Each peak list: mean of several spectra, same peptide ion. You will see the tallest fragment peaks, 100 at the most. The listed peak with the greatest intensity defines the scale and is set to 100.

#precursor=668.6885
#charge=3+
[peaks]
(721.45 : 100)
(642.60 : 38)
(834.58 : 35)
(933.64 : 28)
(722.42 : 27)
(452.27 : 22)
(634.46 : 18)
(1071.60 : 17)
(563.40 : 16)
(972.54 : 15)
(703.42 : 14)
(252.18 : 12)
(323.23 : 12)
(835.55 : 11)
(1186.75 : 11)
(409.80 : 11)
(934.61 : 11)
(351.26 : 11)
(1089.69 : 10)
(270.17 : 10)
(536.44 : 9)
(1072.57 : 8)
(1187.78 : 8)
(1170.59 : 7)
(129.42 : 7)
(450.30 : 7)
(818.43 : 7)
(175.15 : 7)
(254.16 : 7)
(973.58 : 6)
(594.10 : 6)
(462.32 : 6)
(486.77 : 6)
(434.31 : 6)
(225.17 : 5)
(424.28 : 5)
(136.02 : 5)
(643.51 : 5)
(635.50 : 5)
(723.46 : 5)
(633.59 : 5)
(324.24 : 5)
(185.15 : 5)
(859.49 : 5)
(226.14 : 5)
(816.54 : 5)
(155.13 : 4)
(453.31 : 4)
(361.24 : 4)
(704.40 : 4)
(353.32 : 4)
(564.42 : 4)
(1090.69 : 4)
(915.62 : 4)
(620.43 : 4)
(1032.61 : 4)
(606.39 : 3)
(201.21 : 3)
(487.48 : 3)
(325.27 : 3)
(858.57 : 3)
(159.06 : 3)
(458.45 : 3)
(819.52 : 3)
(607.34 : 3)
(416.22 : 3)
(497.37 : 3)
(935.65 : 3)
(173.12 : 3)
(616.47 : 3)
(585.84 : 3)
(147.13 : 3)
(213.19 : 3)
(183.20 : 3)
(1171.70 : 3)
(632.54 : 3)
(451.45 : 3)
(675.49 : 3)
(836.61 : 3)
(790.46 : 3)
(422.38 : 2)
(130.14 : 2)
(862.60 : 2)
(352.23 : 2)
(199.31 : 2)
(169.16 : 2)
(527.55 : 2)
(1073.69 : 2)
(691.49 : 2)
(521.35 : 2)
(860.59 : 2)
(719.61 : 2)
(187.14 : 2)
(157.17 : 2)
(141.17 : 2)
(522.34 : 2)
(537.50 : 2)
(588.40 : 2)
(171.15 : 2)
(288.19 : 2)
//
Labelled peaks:
mz,ion
175.15,y(1) +R
462.32,y(4) +TSV
563.40,y(5) +T
634.46,y(6) +A
834.58,y(8) +LS
933.64,y(9) +V
1032.61,y(10) +V
1089.69,y(11) +G
1186.75,y(12) +P
225.17,b(2) +HS
452.27,b(5) +VGA
606.39,b(7) +PG
818.43,b(9) +DP
409.80,b(9)^2
972.54,b(11) +PG
486.77,b(11)^2
1071.60,b(12) +V
1170.59,b(13) +V
157.17,y(1)-18
816.54,y(8)-18
434.31,b(5)-18
588.40,b(7)-18
536.44,b(12)^2 or y(11)-18^2
642.60,y(13)^2 or b(14)^2
703.42,b(8)-18 or y(7)-18
721.45,y(7) or b(8)
453.31,b(5) M+1
564.42,y(5) M+1
635.50,y(6) M+1
819.52,b(9) M+1
835.55,y(8) M+1
934.61,y(9) M+1
973.58,b(11) M+1
1072.57,b(12) M+1
1090.69,y(11) M+1
1171.70,b(13) M+1
1187.78,y(12) M+1
Shortlist:
* HSVGAPGDPPGVVLSATTSVR, firm
Elemental formula: C86H142N26O29 | Calculated monoisotopic mass: 2003.0436 Da | Backbone bonds with an ion: 12 of 20 | Stretches of unproven order: H1-S2, V3-A5, P6-G7, D8-P9, L14-S15, T18-V20

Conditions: This sample is of Zea mays origin. The data were collected using HCD fragmentation. Fragments were measured at unit resolution, so match them within 0.5 m/z.